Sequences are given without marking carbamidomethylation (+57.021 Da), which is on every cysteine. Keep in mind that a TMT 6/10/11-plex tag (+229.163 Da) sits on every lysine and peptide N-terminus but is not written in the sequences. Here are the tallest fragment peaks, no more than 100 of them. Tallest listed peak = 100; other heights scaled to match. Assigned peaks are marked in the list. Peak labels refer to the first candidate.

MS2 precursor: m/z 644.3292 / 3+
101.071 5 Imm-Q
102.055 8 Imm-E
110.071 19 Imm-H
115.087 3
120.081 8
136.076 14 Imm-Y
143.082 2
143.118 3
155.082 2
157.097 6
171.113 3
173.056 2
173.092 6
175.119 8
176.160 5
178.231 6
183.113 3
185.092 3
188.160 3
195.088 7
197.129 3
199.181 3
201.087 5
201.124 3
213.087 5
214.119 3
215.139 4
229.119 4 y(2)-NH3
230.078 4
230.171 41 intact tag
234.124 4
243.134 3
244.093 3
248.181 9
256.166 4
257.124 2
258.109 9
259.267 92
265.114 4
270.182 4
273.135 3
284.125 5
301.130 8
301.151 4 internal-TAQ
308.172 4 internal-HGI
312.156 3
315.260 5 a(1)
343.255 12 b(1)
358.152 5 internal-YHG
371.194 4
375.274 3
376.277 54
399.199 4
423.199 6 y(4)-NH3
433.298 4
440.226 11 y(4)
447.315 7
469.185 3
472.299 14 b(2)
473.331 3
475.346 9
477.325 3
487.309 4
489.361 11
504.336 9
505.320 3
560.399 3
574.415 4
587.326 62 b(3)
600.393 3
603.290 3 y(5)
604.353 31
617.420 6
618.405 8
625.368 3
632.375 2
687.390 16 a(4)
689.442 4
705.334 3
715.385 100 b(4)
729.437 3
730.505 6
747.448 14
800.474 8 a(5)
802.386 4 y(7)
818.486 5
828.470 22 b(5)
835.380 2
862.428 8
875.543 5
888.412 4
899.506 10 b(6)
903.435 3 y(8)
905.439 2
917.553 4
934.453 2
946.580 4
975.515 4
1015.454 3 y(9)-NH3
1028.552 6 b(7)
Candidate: IEDQLAETAQYHGIN
Probability correct: 0.99
Other candidates: none in contention
Mods: only the fixed ones
Formula: C81[13C]4H132N21[15N]O29
Calculated mass: 1929.9635 Da
Bonds covered: 10 of 14
Protein match: Enolase (eno, P37869)
Organism: Bacillus subtilis
Order taken from the database: A9-Q10, H12-N15

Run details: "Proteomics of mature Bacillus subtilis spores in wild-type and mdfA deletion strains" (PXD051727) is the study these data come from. Species sampled: Bacillus subtilis PY79. The sample: strain: PY79; material: mature spores; extract: high pH reversed-phase peptide fraction; fraction: 1. Proteolysis was carried out with trypsin. Run on Orbitrap Fusion.